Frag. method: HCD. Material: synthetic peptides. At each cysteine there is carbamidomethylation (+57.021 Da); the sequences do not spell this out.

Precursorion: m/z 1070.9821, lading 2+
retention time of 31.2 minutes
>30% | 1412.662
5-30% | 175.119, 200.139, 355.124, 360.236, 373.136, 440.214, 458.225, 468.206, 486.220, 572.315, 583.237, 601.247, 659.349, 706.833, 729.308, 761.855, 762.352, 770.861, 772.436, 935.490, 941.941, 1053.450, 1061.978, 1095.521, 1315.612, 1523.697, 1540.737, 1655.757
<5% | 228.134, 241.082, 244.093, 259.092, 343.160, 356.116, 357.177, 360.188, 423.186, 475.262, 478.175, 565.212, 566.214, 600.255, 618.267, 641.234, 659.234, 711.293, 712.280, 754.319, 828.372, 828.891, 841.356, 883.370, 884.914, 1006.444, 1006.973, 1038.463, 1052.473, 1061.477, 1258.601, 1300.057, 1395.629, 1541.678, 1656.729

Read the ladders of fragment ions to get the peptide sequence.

The precursor is at m/z 1070.9821, its charge is 2+, and its neutral mass is 2139.950 Da.

y ions, from the C-terminus, starting at water plus a proton (19.018):
y1 175.119: +156.101 = R
y3 360.236: +185.117 = a gap that may be G + K (this step gives no order)
y4 475.262: +115.026 = D
y5 572.315: +97.053 = P
y6 659.349: +87.034 = S
y7 772.436: +113.087 = L/I
y8 935.490: +163.054 = Y
y9 1095.521: +160.031 = C(+57.02)
y10 1258.601: +163.080 = Y
y11 1315.612: +57.011 = G
y12 1412.662: +97.050 = P
y13 1540.737: +128.075 = Q
y14 1655.757: +115.020 = D
Gap between the last y ion and the whole peptide (MH+): 485.20 = a gap, left open

In the b series, reading runs from the N-terminus and begins at a proton (1.007):
b2 259.092: +258.085 = a gap consistent with E + E
b3 373.136: +114.044 = N
b4 486.220: +113.084 = L/I
b5 601.247: +115.027 = D
b6 729.308: +128.061 = Q
b8 883.370: +154.062 = a gap that may be G + P (this step gives no order)

These singly charged ions give only part of the sequence: <258.085>NLDQPGYCYLSPD<185.117>R. L is written for L/I.

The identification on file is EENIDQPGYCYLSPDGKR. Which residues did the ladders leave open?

Gap 258.085 -> EE (258.085)
Gap 185.117 -> GK (185.116)
Peptide mass: 2139.953 Da (calculated).

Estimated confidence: confident
Identified fragments: 175.119 y_1; 200.139 int NI-CO; 228.134 int NI; 241.082 b_2-H2O; 244.093 int EN; 259.092 b_2; 343.160 int NID; 355.124 b_3-H2O; 357.177 int ENI; 360.236 y_3; 373.136 b_3; 458.225 a_4; 468.206 b_4-H2O; 475.262 y_4; 478.175 int PGYC; 486.220 b_4; 572.315 y_5; 583.237 b_5-H2O; 601.247 b_5; 659.349 y_6; 706.833 y_12 2+; 711.293 b_6-H2O; 712.280 b_6-NH3; 729.308 b_6; 754.319 int PGYCYL; 761.855 y_13-H2O 2+; 762.352 y_13-NH3 2+; 770.861 y_13 2+; 772.436 y_7; 828.372 y_14 2+; 883.370 b_8; 884.914 y_15 2+; 935.490 y_8; 941.941 y_16 2+; 1061.978 parent-H2O 2+; 1095.521 y_9; 1258.601 y_10; 1315.612 y_11; 1395.629 y_12-NH3; 1412.662 y_12; 1523.697 y_13-NH3; 1540.737 y_13; 1655.757 y_14